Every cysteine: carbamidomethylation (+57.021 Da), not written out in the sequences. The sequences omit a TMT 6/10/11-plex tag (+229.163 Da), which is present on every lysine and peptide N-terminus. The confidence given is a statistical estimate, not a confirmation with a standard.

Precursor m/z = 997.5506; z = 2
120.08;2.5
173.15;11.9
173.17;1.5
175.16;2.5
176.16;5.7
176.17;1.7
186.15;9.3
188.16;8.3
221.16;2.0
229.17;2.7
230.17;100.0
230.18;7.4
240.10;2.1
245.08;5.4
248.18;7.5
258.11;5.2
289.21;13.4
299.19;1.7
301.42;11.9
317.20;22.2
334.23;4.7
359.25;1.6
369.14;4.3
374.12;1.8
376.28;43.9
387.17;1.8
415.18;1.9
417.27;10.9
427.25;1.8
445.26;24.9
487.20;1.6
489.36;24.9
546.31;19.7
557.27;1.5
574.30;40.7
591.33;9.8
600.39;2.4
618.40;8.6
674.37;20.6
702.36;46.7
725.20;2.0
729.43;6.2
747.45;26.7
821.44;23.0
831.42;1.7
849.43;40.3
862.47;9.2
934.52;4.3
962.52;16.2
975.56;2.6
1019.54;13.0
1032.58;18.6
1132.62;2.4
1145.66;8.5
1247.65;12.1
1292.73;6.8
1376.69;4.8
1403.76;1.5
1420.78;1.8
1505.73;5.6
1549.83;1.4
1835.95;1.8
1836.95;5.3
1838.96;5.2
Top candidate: SQEQFLGLDEELK
Match probability: 0.99
Other candidates: -
Mods: only the fixed ones
Precursor error: +4.7 ppm
Matched intensity: 85%
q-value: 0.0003
Organism: Mus musculus
Stretches of unproven order: none
Identified fragments: 376.28 [y1]; 489.36 [y2]; 618.40 [y3]; 747.45 [y4]; 862.47 [y5]; 975.56 [y6]; 1032.58 [y7]; 1145.66 [y8]; 1292.73 [y9]; 1420.78 [y10]; 1549.83 [y11]; 317.20 [b1]; 445.26 [b2]; 574.30 [b3]; 702.36 [b4]; 849.43 [b5]; 962.52 [b6]; 1019.54 [b7]; 1132.62 [b8]; 1247.65 [b9]; 1376.69 [b10]; 1505.73 [b11]; 359.25 [y1-NH3]; 600.39 [y3-H2O]; 729.43 [y4-H2O]; 1403.76 [y10-NH3]; 427.25 [b2-H2O]; 557.27 [b3-NH3]; 831.42 [b5-H2O]; 289.21 [a1]; 417.27 [a2]; 546.31 [a3]; 674.37 [a4]; 821.44 [a5]; 934.52 [a6]; 240.10 [internal-QE-H2O]; 245.08 [internal-DE]; 258.11 [internal-QE]; 374.12 [internal-DEE]; 415.18 [internal-GLDE]; 487.20 [internal-LDEE]; 120.08 [imm. F]; 230.17 [cleaved tag]

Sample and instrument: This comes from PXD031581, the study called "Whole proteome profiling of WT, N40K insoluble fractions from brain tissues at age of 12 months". Biological source: Mus musculus. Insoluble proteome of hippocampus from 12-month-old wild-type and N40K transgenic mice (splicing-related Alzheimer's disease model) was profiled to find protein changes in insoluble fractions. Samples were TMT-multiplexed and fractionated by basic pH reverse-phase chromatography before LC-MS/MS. Experimental condition: run type: fraction series; material: hippocampus; time: 12 months of age; extract: RIPA-insoluble fraction (8 M urea, 2% SDS); tmt mix: wild type and N40K transgenic; fraction: 32. Protease used: trypsin. Instrument: Q Exactive HF (fragmentation by HCD).